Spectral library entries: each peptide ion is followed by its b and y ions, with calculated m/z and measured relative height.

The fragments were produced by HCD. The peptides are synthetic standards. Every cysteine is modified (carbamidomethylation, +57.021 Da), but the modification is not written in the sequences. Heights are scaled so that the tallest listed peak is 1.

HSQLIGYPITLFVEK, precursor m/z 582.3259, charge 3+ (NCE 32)
147.113; 0.070 y1
225.098; 0.078 b2
233.624; 0.014 b4++
276.155; 0.111 y2
290.166; 0.064 b5++
318.677; 0.070 b6++
353.157; 0.167 b3
375.224; 0.128 y3
400.208; 0.056 b7++
448.735; 0.014 b8++
466.241; 0.518 b4
473.784; 0.489 y8++
522.292; 0.231 y4
555.801; 0.011 b10++
579.325; 0.192 b5
635.376; 0.151 y5
636.346; 1.000 b6
736.424; 0.861 y6
799.410; 0.557 b7
849.508; 0.301 y7
946.561; 0.782 y8
1009.547; 0.017 b9
1109.624; 0.019 y9
1166.646; 0.078 y10

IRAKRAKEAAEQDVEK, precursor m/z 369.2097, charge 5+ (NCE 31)
147.113; 0.764 y1
188.116; 0.054 y3++
270.192; 0.047 b2
276.155; 0.595 y2
318.538; 0.044 b8+++
341.230; 0.037 b3
342.217; 0.247 b9+++
348.735; 0.054 b6++
365.896; 0.674 b10+++
375.224; 0.367 y3
408.911; 0.558 b11+++
412.783; 0.151 b7++
451.597; 0.107 b12+++
477.304; 0.336 b8++
489.939; 0.129 b13+++
490.251; 0.328 y4
512.822; 0.770 b9++
548.341; 1.000 b10++
612.862; 0.688 b11++
676.891; 0.051 b12++

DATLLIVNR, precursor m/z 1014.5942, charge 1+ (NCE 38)
175.119; 0.470 y1
187.071; 0.126 b2
288.119; 1.000 b3
289.162; 0.143 y2
388.230; 0.160 y3
401.203; 0.890 b4
501.314; 0.107 y4
514.287; 0.611 b5
614.398; 0.066 y5
627.371; 0.093 b6
726.440; 0.014 b7
727.482; 0.059 y6
828.530; 0.017 y7
899.567; 0.582 y8

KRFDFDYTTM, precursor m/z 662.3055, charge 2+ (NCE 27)
150.058; 0.339 y1
251.106; 1.000 y2
285.203; 0.025 b2
352.154; 0.120 y3
405.201; 0.084 b6++
486.732; 0.199 b7++
537.256; 0.367 b8++
547.299; 0.161 b4
587.780; 0.384 b9++
694.367; 0.088 b5
809.394; 0.622 b6
972.457; 0.661 b7
1073.505; 0.689 b8
1174.553; 0.139 b9
1195.509; 0.042 y9

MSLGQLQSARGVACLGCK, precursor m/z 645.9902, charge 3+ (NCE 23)
147.113; 0.020 y1
219.080; 0.191 b2
332.164; 0.023 b3
389.185; 0.024 b4
517.244; 0.022 b5
589.792; 0.146 y11++
630.328; 0.061 b6
637.280; 0.022 y5
653.821; 0.242 y12++
708.317; 0.039 y6
710.363; 0.299 y13++
774.393; 0.208 y14++
802.903; 1.000 y15++
859.445; 0.639 y16++
902.961; 0.672 y17++

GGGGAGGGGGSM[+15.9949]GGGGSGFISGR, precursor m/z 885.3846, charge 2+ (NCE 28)
172.072; 0.033 b3
175.119; 0.124 y1
229.093; 0.076 b4
232.140; 0.352 y2
300.130; 0.119 b5
319.172; 1.000 y3
357.152; 0.116 b6
414.173; 0.068 b7
432.257; 0.384 y4
471.195; 0.072 b8
528.216; 0.032 b9
549.753; 0.048 y12++
579.325; 0.121 y5
585.238; 0.041 b10
621.780; 0.025 y14++
636.346; 0.259 y6
650.291; 0.051 y15++
672.270; 0.048 b11
678.802; 0.093 y16++
707.312; 0.180 y17++
723.378; 0.152 y7
735.823; 0.356 y18++
771.342; 0.149 y19++
780.400; 0.203 y8
799.852; 0.110 y20++
819.305; 0.104 b12
828.363; 0.240 y21++
837.421; 0.268 y9
856.874; 0.041 y22++
894.443; 0.216 y10
933.348; 0.039 b14
951.464; 0.681 y11
1098.500; 0.200 y12
1185.532; 0.130 y13
1242.553; 0.180 y14
1299.575; 0.208 y15
1338.513; 0.079 b19
1356.596; 0.237 y16
1413.618; 0.192 y17
1451.597; 0.105 b20
1470.639; 0.111 y18
1538.629; 0.045 b21

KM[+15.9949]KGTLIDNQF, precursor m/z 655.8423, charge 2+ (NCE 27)
166.086; 0.168 y1
276.138; 0.450 b2
294.145; 0.362 y2
394.739; 0.047 b7++
404.233; 0.100 b3
408.188; 0.253 y3
452.252; 0.138 b8++
509.273; 0.342 b9++
562.302; 0.128 b5
573.303; 1.000 b10++
636.299; 0.070 y5
675.386; 0.271 b6
749.383; 0.050 y6
788.470; 0.597 b7
903.497; 0.575 b8
907.452; 0.047 y8
1017.540; 0.421 b9
1035.547; 0.130 y9
1145.598; 0.065 b10
1182.582; 0.122 y10

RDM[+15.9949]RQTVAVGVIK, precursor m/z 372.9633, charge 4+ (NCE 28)
147.113; 0.498 y1
208.647; 0.020 y4++
258.181; 0.039 y5++
260.197; 0.423 y2
272.135; 0.123 b2
288.140; 0.043 b4++
352.169; 0.071 b5++
359.265; 0.068 y3
402.693; 0.501 b6++
416.287; 0.773 y4
448.247; 0.044 b12+++
452.227; 0.483 b7++
487.745; 1.000 b8++
515.355; 0.265 y5
537.280; 0.042 b9++
565.790; 0.097 b10++
586.392; 0.192 y6

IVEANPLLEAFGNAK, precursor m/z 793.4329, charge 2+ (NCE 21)
147.113; 0.036 y1
213.160; 0.430 b2
218.150; 0.054 y2
332.193; 0.037 y3
342.202; 0.292 b3
389.214; 0.167 y4
413.239; 0.267 b4
527.282; 0.684 b5
530.295; 0.088 y10++
536.283; 0.132 y5
587.317; 0.065 y11++
607.320; 0.220 y6
622.835; 0.014 y12++
624.335; 0.042 b6
687.357; 0.275 y13++
736.362; 0.282 y7
736.891; 0.086 y14++
849.446; 0.153 y8
850.503; 0.104 b8
962.531; 0.072 y9
979.546; 0.064 b9
1050.583; 0.037 b10
1059.583; 1.000 y10
1173.626; 0.261 y11
1197.651; 0.032 b11
1244.663; 0.156 y12
1254.673; 0.010 b12
1368.716; 0.012 b13
1373.706; 0.207 y13
1439.753; 0.011 b14
1472.774; 0.004 y14

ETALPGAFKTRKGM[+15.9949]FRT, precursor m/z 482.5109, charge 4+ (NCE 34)
120.066; 0.066 y1
231.098; 0.020 b2
276.167; 0.015 y2
302.135; 0.007 b3
380.882; 0.005 y9+++
423.235; 0.010 y3
429.905; 0.025 y10+++
453.584; 0.025 y11+++
456.248; 0.009 y7++
472.591; 0.128 y12+++
504.942; 1.000 y13+++
506.771; 0.055 y8++
542.636; 0.033 y14+++
570.270; 0.007 y4
570.819; 0.076 y9++
627.292; 0.006 y5
640.330; 0.005 b7
644.353; 0.098 y10++
679.872; 0.088 y11++
708.382; 0.334 y12++
755.387; 0.009 y6
756.909; 0.168 y13++
813.451; 0.005 y14++

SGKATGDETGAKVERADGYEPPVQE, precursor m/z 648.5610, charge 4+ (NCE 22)
148.060; 0.271 y1
273.156; 0.007 b3
276.119; 0.299 y2
344.193; 0.007 b4
375.187; 0.007 y3
445.241; 0.004 b5
472.240; 0.008 y4
488.223; 0.005 b11++
552.270; 0.018 b12++
569.293; 0.047 y5
601.804; 0.005 b13++
617.289; 0.010 b7
631.969; 0.046 b19+++
674.984; 0.844 b20+++
707.335; 0.788 b21+++
739.685; 0.197 b22+++
744.376; 0.006 b15++
746.332; 0.007 b8
772.708; 1.000 b23+++
773.696; 0.144 y22+++
815.394; 0.292 b24+++
816.394; 0.043 y23+++
837.408; 0.010 b17++
947.451; 0.013 b19++
1011.972; 0.102 b20++
1060.498; 0.009 b21++
1158.559; 0.014 b23++

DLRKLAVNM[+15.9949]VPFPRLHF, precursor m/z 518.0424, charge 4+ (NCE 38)
166.086; 0.515 y1
229.118; 0.057 b2
303.145; 0.114 y2
313.703; 0.076 b5++
349.221; 0.095 b6++
353.199; 0.059 b9+++
385.219; 0.063 b3
398.756; 0.088 b7++
408.729; 0.024 y6++
416.229; 0.018 y3
455.777; 0.113 b8++
457.256; 0.377 y7++
506.790; 0.060 y8++
513.314; 0.172 b4
529.295; 0.109 b9++
551.980; 0.033 b14+++
572.330; 0.030 y4
578.829; 0.042 b10++
626.398; 0.108 b5
669.383; 0.641 y5
697.436; 0.214 b6
749.416; 0.106 b13++
796.504; 0.069 b7
816.452; 0.148 y6
827.466; 0.026 b14++
910.547; 0.037 b8
913.504; 1.000 y7
1012.573; 0.083 y8

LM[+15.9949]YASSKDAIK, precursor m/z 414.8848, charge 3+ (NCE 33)
147.113; 1.000 y1
260.197; 0.207 y2
261.127; 0.230 b2
287.682; 0.031 y5++
331.234; 0.197 y3
374.714; 0.144 y7++
410.232; 0.218 y8++
424.190; 0.055 b3
491.764; 0.109 y9++
565.282; 0.136 y10++
574.356; 0.136 y5
661.388; 0.217 y6
748.420; 0.631 y7
819.457; 0.607 y8
982.520; 0.077 y9